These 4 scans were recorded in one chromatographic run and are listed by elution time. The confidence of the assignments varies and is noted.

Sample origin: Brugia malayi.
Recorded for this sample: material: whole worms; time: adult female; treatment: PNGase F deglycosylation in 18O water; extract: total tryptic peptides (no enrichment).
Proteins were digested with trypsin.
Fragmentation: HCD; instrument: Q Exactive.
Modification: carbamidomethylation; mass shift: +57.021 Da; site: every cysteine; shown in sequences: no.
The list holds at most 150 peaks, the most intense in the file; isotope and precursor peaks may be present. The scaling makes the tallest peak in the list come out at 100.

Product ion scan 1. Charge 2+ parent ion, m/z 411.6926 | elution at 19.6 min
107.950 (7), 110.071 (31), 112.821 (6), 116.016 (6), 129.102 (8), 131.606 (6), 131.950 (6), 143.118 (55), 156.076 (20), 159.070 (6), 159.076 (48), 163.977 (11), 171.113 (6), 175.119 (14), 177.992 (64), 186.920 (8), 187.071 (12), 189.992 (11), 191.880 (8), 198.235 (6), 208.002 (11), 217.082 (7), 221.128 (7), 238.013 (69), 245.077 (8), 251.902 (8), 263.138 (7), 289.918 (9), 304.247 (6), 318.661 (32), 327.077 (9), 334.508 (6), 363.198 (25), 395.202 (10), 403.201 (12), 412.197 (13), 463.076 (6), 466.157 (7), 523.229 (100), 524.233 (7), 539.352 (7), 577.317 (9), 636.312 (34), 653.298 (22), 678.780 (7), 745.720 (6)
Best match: DAICTSR
Estimated confidence: 50%
Close rivals: other, 50%
Measured neutral mass: 821.371 Da
Peak labels: [(175.12, "y1"), (363.20, "y3"), (523.23, "y4"), (636.31, "y5"), (318.66, "y5²⁺"), (187.07, "b2"), (159.08, "a2"), (524.23, "y4 isotope")]

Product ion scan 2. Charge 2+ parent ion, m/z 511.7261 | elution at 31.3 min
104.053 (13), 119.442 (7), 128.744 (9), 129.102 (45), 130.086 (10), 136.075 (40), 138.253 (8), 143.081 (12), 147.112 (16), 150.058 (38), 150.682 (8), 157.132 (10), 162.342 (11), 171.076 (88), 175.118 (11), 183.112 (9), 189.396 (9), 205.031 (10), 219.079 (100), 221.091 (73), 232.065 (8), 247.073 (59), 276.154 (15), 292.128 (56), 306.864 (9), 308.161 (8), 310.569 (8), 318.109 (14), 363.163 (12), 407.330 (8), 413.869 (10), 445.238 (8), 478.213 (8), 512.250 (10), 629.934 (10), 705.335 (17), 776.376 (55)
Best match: DMALNSDEK
Estimated confidence: 90%
Formula: C40H67N11O18S | Matched intensity: 42% | Cleavages seen: 5 of 8 | Species: Brugia malayi | Measured neutral mass: 1021.438 Da
Peak labels: [(147.11, "y1"), (276.15, "y2"), (478.21, "y4"), (705.34, "y6"), (776.38, "y7"), (247.07, "b2"), (318.11, "b3"), (129.10, "y1-H2O"), (130.09, "y1-NH3"), (219.08, "a2"), (104.05, "immonium M")]

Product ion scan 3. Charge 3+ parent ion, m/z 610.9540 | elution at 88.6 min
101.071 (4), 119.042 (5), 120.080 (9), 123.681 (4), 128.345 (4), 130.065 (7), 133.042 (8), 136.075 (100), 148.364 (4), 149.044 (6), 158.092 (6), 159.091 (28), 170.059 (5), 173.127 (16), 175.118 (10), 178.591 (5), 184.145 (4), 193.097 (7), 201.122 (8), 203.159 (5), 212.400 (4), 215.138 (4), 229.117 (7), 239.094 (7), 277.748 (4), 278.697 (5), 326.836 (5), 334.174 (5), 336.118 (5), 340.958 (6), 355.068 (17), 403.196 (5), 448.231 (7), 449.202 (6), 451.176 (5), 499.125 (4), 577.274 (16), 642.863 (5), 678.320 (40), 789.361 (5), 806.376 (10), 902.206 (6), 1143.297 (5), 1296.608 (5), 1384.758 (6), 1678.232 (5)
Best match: LDGYLWNYQTEICR
Estimated confidence: 99%
Formula: C82H119N21O25S | Matched intensity: 58% | Cleavages seen: 7 of 13 | Species: Brugia malayi | Measured neutral mass: 1829.840 Da
Peak labels: [(175.12, "y1"), (448.23, "y3"), (577.27, "y4"), (678.32, "y5"), (806.38, "y6"), (229.12, "b2"), (449.20, "b4"), (158.09, "y1-NH3"), (201.12, "a2"), (334.17, "internal GYL"), (336.12, "internal DGY"), (101.07, "immonium Q"), (133.04, "immonium C(cam)"), (136.08, "immonium Y"), (159.09, "immonium W")]

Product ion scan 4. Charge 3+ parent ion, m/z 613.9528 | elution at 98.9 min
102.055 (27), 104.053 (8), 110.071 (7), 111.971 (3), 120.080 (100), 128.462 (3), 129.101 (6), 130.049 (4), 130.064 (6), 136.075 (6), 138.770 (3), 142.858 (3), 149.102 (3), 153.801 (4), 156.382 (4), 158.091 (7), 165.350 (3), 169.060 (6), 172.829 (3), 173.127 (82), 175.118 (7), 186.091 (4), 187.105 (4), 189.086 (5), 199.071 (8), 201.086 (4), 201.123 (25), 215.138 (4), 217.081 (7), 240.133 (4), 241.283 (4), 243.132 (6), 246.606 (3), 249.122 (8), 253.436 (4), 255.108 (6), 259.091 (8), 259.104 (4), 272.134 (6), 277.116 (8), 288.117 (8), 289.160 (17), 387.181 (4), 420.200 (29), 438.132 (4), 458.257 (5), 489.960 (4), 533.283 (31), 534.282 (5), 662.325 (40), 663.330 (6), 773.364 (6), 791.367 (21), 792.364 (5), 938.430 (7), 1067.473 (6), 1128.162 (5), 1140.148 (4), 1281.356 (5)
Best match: unknown
Measured neutral mass: 1838.837 Da